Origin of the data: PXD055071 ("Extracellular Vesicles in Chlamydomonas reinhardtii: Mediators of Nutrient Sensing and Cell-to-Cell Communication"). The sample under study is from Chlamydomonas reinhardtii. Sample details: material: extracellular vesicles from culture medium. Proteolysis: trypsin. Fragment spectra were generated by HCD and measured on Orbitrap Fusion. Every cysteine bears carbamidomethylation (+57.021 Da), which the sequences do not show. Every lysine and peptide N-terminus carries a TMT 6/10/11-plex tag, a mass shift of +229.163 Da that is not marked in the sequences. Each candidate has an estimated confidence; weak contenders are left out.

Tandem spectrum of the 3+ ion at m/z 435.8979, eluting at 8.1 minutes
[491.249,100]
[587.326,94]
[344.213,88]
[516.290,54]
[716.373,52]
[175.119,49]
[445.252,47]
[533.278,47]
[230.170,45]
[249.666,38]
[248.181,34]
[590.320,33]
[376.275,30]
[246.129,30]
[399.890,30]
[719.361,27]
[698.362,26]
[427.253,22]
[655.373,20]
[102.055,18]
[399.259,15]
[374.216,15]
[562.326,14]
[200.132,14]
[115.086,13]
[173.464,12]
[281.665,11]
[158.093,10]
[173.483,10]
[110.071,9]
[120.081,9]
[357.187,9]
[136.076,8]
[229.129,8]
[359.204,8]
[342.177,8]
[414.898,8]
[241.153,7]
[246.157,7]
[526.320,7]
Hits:
- NM(ox)VEAAAQAR - 99%
Mods: oxidation on M2 | Formula: C50[13C]4H93N16[15N]O18S | Matched intensity: 68% | Bond coverage: 9 of 9 | Neutral mass: 1304.672 Da | Residues the ladder does not order: none
Explained peaks:
* 102.06 = imm(E)
* 158.09 = y1-NH3
* 175.12 = y1
* 229.13 = y2-NH3
* 230.17 = cleaved tag
* 246.16 = y2
* 342.18 = int AAAQ
* 344.21 = b1
* 357.19 = y3-NH3
* 374.22 = y3
* 427.25 = b2-CH4SO
* 445.25 = y4
* 491.25 = b2
* 516.29 = y5
* 526.32 = b3-CH4SO
* 562.33 = a3
* 587.33 = y6
* 590.32 = b3
* 698.36 = y7-H2O
* 716.37 = y7
* 719.36 = b4